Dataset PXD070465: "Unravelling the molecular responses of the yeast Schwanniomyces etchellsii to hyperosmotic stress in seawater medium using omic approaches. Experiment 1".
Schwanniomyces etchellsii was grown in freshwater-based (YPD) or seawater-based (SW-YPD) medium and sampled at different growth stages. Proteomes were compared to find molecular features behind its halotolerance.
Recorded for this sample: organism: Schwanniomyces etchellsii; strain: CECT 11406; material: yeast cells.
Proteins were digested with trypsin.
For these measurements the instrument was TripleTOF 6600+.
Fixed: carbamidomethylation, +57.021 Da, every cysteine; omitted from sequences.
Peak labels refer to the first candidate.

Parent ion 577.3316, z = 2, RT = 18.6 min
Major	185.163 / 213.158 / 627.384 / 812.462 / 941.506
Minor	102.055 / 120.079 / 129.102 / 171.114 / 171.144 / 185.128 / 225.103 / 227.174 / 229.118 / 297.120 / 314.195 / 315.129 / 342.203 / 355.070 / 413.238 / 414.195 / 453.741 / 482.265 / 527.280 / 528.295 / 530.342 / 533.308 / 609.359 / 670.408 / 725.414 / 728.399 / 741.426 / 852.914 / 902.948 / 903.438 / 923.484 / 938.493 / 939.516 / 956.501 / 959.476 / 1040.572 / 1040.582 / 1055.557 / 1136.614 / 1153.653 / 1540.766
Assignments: [(627.384, "y5"), (314.195, "y5^2+"), (741.426, "y6 +N"), (812.462, "y7 +A"), (941.506, "y8 +E"), (1040.572, "y9 +V"), (213.158, "b2 +LV"), (342.203, "b3 +E"), (413.238, "b4 +A"), (527.280, "b5 +N"), (923.484, "y8-H2O"), (185.163, "a2"), (1153.653, "precursor"), (227.174, "int(LL)"), (229.118, "int(VE)"), (297.120, "int(EAN-H2O)"), (315.129, "int(EAN)"), (414.195, "int(VEAN)"), (102.055, "imm E")]
First choice: LVEANPELLR
Est. probability: 99%
Elemental formula: C51H88N14O16 | Theoretical neutral mass: 1152.6503 Da | Precursor error: -1.4 ppm | Intensity explained: 79% | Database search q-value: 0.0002 | Measured neutral mass: 1152.649 Da | Residues whose order the peaks leave open: P6-R10